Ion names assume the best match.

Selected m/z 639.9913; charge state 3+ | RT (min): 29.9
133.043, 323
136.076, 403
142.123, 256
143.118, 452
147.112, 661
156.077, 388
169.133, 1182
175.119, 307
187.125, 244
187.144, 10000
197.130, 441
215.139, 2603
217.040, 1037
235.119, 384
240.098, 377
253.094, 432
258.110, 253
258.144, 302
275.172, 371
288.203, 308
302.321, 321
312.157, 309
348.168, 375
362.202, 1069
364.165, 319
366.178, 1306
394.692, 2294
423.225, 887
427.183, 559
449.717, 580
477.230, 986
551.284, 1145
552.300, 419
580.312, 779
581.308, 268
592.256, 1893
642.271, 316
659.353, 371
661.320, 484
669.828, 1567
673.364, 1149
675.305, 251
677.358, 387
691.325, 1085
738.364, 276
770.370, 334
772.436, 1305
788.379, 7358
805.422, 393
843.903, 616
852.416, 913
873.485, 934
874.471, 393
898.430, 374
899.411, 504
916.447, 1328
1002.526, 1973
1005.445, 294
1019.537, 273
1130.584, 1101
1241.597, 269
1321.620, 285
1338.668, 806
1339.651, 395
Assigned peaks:
147.112	y1
275.172	y2
362.202	y3
477.230	y4
592.256	y5
691.325	y6
788.379	y7
394.692	y7++
916.447	y8
1241.597	y11
1338.668	y12
669.828	y12++
738.364	y13++
852.416	y15++
215.139	b2
580.312	b5
677.358	b6
873.485	b8
1002.526	b9
1130.584	b10
258.144	y2-NH3
770.370	y7-H2O
898.430	y8-H2O
899.411	y8-NH3
449.717	y8-H2O++
1321.620	y12-NH3
661.320	y12-NH3++
843.903	y15-NH3++
197.130	b2-H2O
659.353	b6-H2O
187.144	a2
235.119	int. HP
240.098	int. EQ-H2O
253.094	int. DH
258.110	int. EQ
312.157	int. PVD
366.178	int. LDH
423.225	int. PPVE
427.183	int. PVDD
551.284	int. PPVEQ
642.271	int. PVDDSQ
Possible identities:
1) TLLDHPPVEQPVDDSQK - 99%
Mass error: +2.1 ppm
Neutral mass: 1916.952 Da
Residues whose order the peaks leave open: T1-L2, L3-D4, P7-V8

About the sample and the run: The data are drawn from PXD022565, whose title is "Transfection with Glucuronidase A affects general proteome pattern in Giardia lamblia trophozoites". Sample from Giardia duodenalis assemblage B. Sample details: strain: WBC6; material: trophozoites; genotype: wild type (untransfected); medium: modified TYI-S-33. The protease used was trypsin. The instrument in this experiment was Q Exactive HF; ions were fragmented by HCD.